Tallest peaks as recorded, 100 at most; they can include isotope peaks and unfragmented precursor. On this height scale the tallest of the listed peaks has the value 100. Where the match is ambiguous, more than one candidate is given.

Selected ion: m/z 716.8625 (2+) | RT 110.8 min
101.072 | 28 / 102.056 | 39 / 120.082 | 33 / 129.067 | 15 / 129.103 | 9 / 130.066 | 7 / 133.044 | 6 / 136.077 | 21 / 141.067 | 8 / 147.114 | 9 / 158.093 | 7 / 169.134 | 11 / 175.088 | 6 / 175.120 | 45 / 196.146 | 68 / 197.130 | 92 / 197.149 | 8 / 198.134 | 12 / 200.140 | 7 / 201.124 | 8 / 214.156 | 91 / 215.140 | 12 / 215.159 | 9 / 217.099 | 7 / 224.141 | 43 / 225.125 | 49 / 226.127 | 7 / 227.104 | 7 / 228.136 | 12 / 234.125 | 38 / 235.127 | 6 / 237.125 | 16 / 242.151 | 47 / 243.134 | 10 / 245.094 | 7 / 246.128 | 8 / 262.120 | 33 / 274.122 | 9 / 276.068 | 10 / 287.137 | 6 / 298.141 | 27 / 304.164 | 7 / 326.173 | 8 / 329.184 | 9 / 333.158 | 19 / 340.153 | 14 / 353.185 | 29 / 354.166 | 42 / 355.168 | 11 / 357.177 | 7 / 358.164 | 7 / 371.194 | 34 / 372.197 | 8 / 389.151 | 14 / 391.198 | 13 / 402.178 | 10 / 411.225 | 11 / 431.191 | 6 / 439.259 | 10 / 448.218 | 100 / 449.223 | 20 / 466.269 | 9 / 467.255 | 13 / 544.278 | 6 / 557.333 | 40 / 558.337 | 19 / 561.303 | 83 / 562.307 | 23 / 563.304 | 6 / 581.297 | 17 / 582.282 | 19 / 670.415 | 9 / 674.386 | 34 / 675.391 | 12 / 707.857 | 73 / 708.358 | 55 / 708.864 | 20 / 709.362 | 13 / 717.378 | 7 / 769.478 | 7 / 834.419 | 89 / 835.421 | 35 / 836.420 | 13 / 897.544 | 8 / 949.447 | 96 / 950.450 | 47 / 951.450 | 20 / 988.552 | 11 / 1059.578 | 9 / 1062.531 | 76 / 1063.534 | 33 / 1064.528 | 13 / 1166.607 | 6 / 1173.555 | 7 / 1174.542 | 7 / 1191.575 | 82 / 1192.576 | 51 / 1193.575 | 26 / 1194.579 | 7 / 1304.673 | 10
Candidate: QLELDC(+57.02)ILGSER
How sure: 0.99
Next best: n/a
Modifications: carbamidomethylation on C6
Calculated monoisotopic mass: 1431.7028 Da
Matched intensity: 72%
Bond coverage: 10 of 11
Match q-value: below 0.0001
From protein: Ferrochelatase (HEM15, Q59U72)
Position in protein: 358-369
Measured neutral mass: 1431.710 Da
Assigned peaks:
ion	m/z
a1	101.072
E immonium	102.056
C(cam) immonium	133.044
y1-NH3	158.093
y1	175.120
a2	214.156
int LE-CO	215.140
a2 13C	215.159
b2-H2O	224.141
b2-NH3	225.125
b2-NH3 13C	226.127
b2	242.151
int LE	243.134
int C(+57.02)I-CO	246.128
int C(+57.02)I	274.122
int DC(+57.02)	276.068
y2-NH3	287.137
y2	304.164
y6-NH3 2+	329.184
int ELD-H2O	340.153
b3-H2O	353.185
b3-NH3	354.166
b3-NH3 13C	355.168
int ELD	358.164
b3	371.194
b3 13C	372.197
int LDC(+57.02)	389.151
y3	391.198
y4-NH3	431.191
y4	448.218
y4 13C	449.223
b4-H2O	466.269
b4-NH3	467.255
y5-NH3	544.278
y5	561.303
y5 13C	562.307
b5-H2O	581.297
b5-NH3	582.282
y6	674.386
y6 13C	675.391
precursor-H2O 2+	707.857
precursor-H2O 2+ 13C	708.358
precursor-H2O 2+ 13C2	708.864
precursor-H2O 2+ 13C3	709.362
y7	834.419
y7 13C	835.421
y7 13C2	836.420
y8	949.447
y8 13C	950.450
y8 13C2	951.450
y9	1062.531
y9 13C	1063.534
y9 13C2	1064.528
y10-H2O	1173.555
y10-NH3	1174.542
y10	1191.575
y10 13C	1192.576
y10 13C2	1193.575
y10 13C3	1194.579

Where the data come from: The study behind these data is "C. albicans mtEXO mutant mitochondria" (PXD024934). Source organism: Candida albicans. Sample details: material: isolated mitochondria; extract: FASP trypsin digest. Enzyme used for proteolysis: trypsin. The measurements used LTQ Orbitrap Elite as the mass spectrometer and HCD for fragmentation.